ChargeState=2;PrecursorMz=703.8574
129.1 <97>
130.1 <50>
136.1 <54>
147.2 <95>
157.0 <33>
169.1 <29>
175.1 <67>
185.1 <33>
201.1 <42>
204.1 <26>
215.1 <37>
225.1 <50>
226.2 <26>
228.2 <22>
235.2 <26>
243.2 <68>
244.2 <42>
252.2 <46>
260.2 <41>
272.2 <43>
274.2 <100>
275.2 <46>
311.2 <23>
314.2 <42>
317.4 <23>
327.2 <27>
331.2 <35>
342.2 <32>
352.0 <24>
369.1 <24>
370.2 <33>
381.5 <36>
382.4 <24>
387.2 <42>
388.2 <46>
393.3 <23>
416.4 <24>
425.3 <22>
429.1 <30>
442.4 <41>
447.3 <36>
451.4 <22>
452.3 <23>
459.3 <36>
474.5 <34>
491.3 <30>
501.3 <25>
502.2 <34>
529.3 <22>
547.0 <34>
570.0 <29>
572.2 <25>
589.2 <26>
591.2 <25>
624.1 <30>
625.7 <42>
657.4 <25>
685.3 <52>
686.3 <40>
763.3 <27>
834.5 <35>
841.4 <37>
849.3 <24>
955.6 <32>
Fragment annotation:
147.2  y1 +K
260.2  y2 +I
331.2  y3 +A
459.3  y4 +Q
388.2  b3 +YSH
502.2  b4 +N
589.2  b5 +S
849.3  b7 +LM(+15.99)
425.3  b7++
129.1  y1-H2O
570.0  y10-H2O++
370.2  b3-H2O
572.2  b5-NH3
Putative peptide: YSHNSLM(+15.99)VQAIK
Confidence: high
Competing matches: nothing close
Mods: oxidation on M7 | Chemical formula: C61H99N17O19S | Explained intensity: 23% | Species: Mus musculus | Order not shown by the fragments: Y1-H3, L6-M7

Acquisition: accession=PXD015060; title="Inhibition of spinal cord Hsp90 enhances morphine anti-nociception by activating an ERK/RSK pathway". The specimen is from Mus musculus. Sample details: material: spinal cord lysate; extract: SDS-PAGE gel slice, in-gel trypsin digest. Mass spectrometer: Orbitrap Fusion Lumos. The fragment scans are low resolution (about ±0.5 m/z).